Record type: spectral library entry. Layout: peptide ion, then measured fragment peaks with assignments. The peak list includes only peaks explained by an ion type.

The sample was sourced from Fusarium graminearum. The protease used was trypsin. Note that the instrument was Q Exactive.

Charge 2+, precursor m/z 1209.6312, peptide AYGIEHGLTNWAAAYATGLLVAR
BEGIN PEAKS
175.120 = 16 "y1",
195.088 = 5 "internal HG",
207.112 = 5 "a2",
235.107 = 7 "b2",
246.156 = 9 "y2",
249.098 = 5 "internal EH-H2O",
267.109 = 8 "internal EH",
292.130 = 19 "b3",
308.172 = 6 "internal HGL",
324.131 = 6 "internal EHG",
345.225 = 10 "y3",
409.221 = 5 "internal HGLT",
437.215 = 5 "internal GIEH",
458.309 = 8 "y4",
506.260 = 6 "a5",
534.259 = 6 "b5",
628.413 = 15 "y6",
643.322 = 28 "a6",
671.316 = 39 "b6",
700.345 = 5 "a7",
728.337 = 31 "b7",
729.466 = 16 "y7",
800.504 = 27 "y8",
813.424 = 15 "a8",
841.424 = 28 "b8",
934.006 = 5 "y18-H2O++",
934.505 = 9 "y18-NH3++",
942.478 = 17 "b9",
943.007 = 42 "y18++",
963.567 = 30 "y9",
998.519 = 6 "y19-H2O++",
1007.539 = 15 "y19++",
1034.605 = 30 "y10",
1056.520 = 15 "b10",
1092.581 = 15 "y21++",
1105.639 = 49 "y11",
1176.679 = 56 "y12",
1200.635 = 25 "parent-H2O++",
1242.594 = 20 "b11",
1313.639 = 15 "b12",
1362.750 = 38 "y13",
1384.665 = 14 "b13",
1455.703 = 9 "b14",
1476.800 = 46 "y14",
1577.847 = 58 "y15",
1618.753 = 7 "b15",
1690.930 = 25 "y16",
1730.927 = 5 "y17-NH3",
1747.952 = 100 "y17",
1885.012 = 23 "y18",
2014.051 = 12 "y19"
END PEAKS
Match probability: 0.99

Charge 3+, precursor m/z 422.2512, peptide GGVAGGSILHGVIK
BEGIN PEAKS
101.072 = 9 "internal AG-CO",
110.072 = 100 "H immonium",
115.051 = 14 "b2",
129.066 = 20 "internal AG",
129.103 = 55 "y1-H2O",
130.087 = 38 "y1-NH3",
143.118 = 13 "internal VA-CO",
147.113 = 50 "y1",
171.113 = 7 "internal VA",
186.087 = 9 "internal AGG",
186.124 = 9 "a3",
195.089 = 7 "internal HG",
202.083 = 10 "internal GGS",
214.119 = 60 "b3",
251.150 = 12 "internal LH",
260.198 = 20 "y2",
273.119 = 11 "internal AGGS",
294.157 = 16 "internal HGV",
308.174 = 8 "internal LHG",
315.166 = 8 "internal GGSI",
333.720 = 8 "y6++",
407.240 = 28 "internal LHGV",
416.288 = 32 "y4",
433.776 = 11 "y8++",
462.288 = 12 "y9++",
481.794 = 7 "y10-H2O++",
490.799 = 35 "y10++",
526.319 = 18 "y11++",
553.347 = 54 "y5",
666.432 = 54 "y6",
779.515 = 13 "y7",
866.546 = 5 "y8",
923.564 = 7 "y9",
980.589 = 9 "y10"
END PEAKS
Match probability: 0.99

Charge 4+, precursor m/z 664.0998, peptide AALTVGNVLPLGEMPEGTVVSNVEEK
BEGIN PEAKS
183.150 = 23 "internal LP-CO",
199.108 = 11 "internal PE-CO",
201.124 = 8 "internal TV",
202.082 = 6 "internal SN",
211.145 = 20 "internal LP",
227.103 = 16 "internal PE",
256.166 = 8 "b3",
258.145 = 11 "y2-H2O",
268.166 = 21 "internal PLG",
271.141 = 14 "internal VGN",
276.156 = 15 "y2",
284.124 = 17 "internal PEG",
300.156 = 8 "internal LGE",
301.151 = 11 "y5-NH3++",
318.112 = 7 "internal GEM",
339.203 = 17 "b4-H2O",
357.213 = 9 "b4",
370.211 = 8 "internal VGNV",
385.172 = 12 "internal PEGT",
387.187 = 16 "y3-H2O",
397.209 = 38 "internal PLGE",
405.198 = 14 "y3",
438.275 = 14 "b5-H2O",
452.249 = 15 "y8++",
484.243 = 6 "internal PEGTV",
504.268 = 8 "y4",
528.250 = 28 "internal PLGEM",
609.336 = 12 "b7-H2O",
610.328 = 13 "b7-NH3",
618.308 = 16 "y5",
627.349 = 19 "b7",
635.319 = 7 "y12-H2O++",
635.820 = 8 "y12-NH3++",
644.324 = 15 "y12++",
705.342 = 75 "y6",
708.408 = 26 "b8-H2O",
709.395 = 24 "b8-NH3",
726.419 = 38 "b8",
804.412 = 100 "y7",
821.488 = 9 "b9-H2O",
822.479 = 10 "b9-NH3",
839.499 = 7 "b9",
903.483 = 20 "y8",
907.947 = 10 "y17++",
1004.521 = 8 "y9",
1061.548 = 24 "y10",
1269.638 = 20 "y12-H2O",
1287.651 = 48 "y12",
1418.704 = 6 "y13",
1604.760 = 7 "y15"
END PEAKS
Match probability: 0.99

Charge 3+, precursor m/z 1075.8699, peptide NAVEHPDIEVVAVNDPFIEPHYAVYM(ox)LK
BEGIN PEAKS
235.119 = 25 "internal HP",
245.129 = 33 "internal PF",
285.158 = 21 "b3",
329.146 = 10 "internal VND",
358.213 = 18 "internal PFI",
360.156 = 9 "internal DPF",
400.182 = 14 "internal AVND",
407.234 = 11 "y3",
455.213 = 13 "internal PDIE",
487.257 = 27 "internal PFIE",
503.237 = 14 "b9++",
506.299 = 9 "y4-CH4SO",
520.763 = 10 "y8++",
523.265 = 24 "a5",
537.294 = 15 "y9-CH4SO++",
551.259 = 52 "b5",
552.771 = 44 "b10++",
554.282 = 21 "internal PDIEV",
568.290 = 11 "internal PHYAV",
569.295 = 33 "y9++",
602.305 = 26 "b11++",
637.823 = 27 "b12++",
653.351 = 9 "internal PDIEVV",
669.361 = 10 "y5",
690.361 = 8 "y11++",
740.404 = 17 "y6",
763.338 = 12 "b7",
780.417 = 22 "y13-CH4SO++",
801.890 = 12 "b15++",
812.419 = 59 "y13++",
839.470 = 16 "y7-CH4SO",
876.421 = 19 "b8",
903.466 = 25 "y7",
976.529 = 9 "y8-CH4SO",
1005.467 = 61 "b9",
1040.527 = 12 "y8",
1054.546 = 19 "parent-CH4SO+++",
1073.581 = 65 "y9-CH4SO",
1104.536 = 72 "b10",
1137.580 = 100 "y9",
1202.630 = 18 "y10-CH4SO",
1203.608 = 68 "b11",
1266.620 = 34 "y10",
1274.646 = 69 "b12",
1373.710 = 27 "b13",
1379.707 = 14 "y11",
1487.748 = 21 "b14",
1526.776 = 10 "y12",
1559.830 = 30 "y13-CH4SO",
1585.753 = 18 "b15-NH3",
1602.782 = 76 "b15",
1623.835 = 42 "y13",
1852.891 = 15 "y15",
1959.974 = 9 "b18"
END PEAKS
Match probability: 0.99

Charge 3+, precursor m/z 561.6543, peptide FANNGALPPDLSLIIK
BEGIN PEAKS
120.081 = 25 "F immonium",
129.103 = 13 "y1-H2O",
130.087 = 12 "y1-NH3",
147.113 = 22 "y1",
213.087 = 14 "internal PD",
219.113 = 6 "b2",
229.093 = 6 "internal NN",
243.110 = 10 "internal NGA",
260.198 = 16 "y2",
286.115 = 7 "internal NNG",
310.140 = 13 "internal PPD",
314.208 = 9 "internal LSL",
326.171 = 14 "internal PDL",
357.154 = 10 "internal ANNG",
373.283 = 7 "y3",
413.204 = 8 "internal PDLS",
423.227 = 11 "internal LPPD",
427.293 = 6 "internal LSLI",
449.785 = 33 "y8++",
487.194 = 13 "b5-NH3",
498.311 = 100 "y9++",
504.221 = 10 "b5",
510.257 = 9 "internal PPDLS",
526.289 = 26 "internal PDLSL",
558.232 = 24 "b6-NH3",
573.397 = 10 "y5",
575.258 = 13 "b6",
623.343 = 29 "internal PPDLSL",
639.374 = 29 "internal PDLSLI",
671.318 = 20 "b7-NH3",
686.482 = 16 "y6",
801.510 = 22 "y7",
898.563 = 90 "y8",
995.617 = 48 "y9"
END PEAKS
Match probability: 0.99